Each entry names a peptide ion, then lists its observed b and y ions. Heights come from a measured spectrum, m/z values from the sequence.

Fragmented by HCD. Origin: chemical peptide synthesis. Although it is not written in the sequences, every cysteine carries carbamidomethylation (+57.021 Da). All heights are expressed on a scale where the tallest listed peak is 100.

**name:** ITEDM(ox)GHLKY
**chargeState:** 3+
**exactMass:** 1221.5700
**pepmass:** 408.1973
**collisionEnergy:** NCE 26
mz	Abundance [%]	ion
182.081	22	y1
215.139	10	b2
310.176	15	y2
382.692	5	y6++
423.260	5	y3
440.205	10	y7++
504.726	28	y8++
555.250	100	y9++
560.319	2	y4
617.341	7	y5
764.376	7	y6
800.324	8	b7
879.403	23	y7
1008.445	2	y8

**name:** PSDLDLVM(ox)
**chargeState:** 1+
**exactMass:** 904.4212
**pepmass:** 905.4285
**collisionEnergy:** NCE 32
mz	Abundance [%]	ion
166.053	15	y1
185.092	7	b2
265.122	15	y2
300.119	50	b3
378.206	4	y3
413.203	25	b4
493.233	1	y4
528.230	100	b5
641.314	41	b6
740.383	14	b7

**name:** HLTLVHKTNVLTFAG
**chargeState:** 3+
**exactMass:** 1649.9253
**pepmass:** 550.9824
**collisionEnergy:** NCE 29
mz	Abundance [%]	ion
147.076	79	y2
251.150	76	b2
294.145	25	y3
351.208	5	b6++
352.198	5	b3
395.193	5	y4
415.256	4	b7++
465.282	12	b4
522.801	10	b9++
564.350	23	b5
572.335	32	b10++
628.877	37	b11++
679.401	100	b12++
701.409	11	b6
752.935	42	b13++

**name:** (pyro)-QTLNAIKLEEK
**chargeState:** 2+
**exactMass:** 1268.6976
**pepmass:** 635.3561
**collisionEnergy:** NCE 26
mz	Abundance [%]	ion
147.113	33	y1
213.087	1	b2
276.155	70	y2
326.171	6	b3
405.198	17	y3
415.753	4	y7++
440.214	34	b4
472.774	28	y8++
511.251	100	b5
518.282	35	y4
529.316	19	y9++
579.840	2	y10++
624.335	21	b6
646.377	54	y5
759.461	31	y6
830.498	21	y7
865.514	9	b8
944.541	10	y8
994.557	26	b9
1123.599	11	b10

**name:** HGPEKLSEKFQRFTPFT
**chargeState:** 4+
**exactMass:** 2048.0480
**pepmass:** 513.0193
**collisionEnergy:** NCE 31
mz	Abundance [%]	ion
120.066	84	y1
195.088	19	b2
267.134	5	y2
275.143	1	b5++
331.685	11	b6++
364.187	6	y3
375.201	3	b7++
421.183	14	b4
479.925	3	b12+++
503.769	10	b9++
528.948	5	b13+++
549.278	15	b5
562.630	100	b14+++
577.304	4	b10++
586.317	4	y9++
586.646	1	y14+++
594.981	44	b15+++
638.004	5	y16+++
644.004	41	b16+++
662.362	2	b6
694.354	3	y11++
749.394	2	b7
750.896	2	y12++
814.943	1	y13++
843.442	9	b14++
878.437	2	b8
896.462	2	y7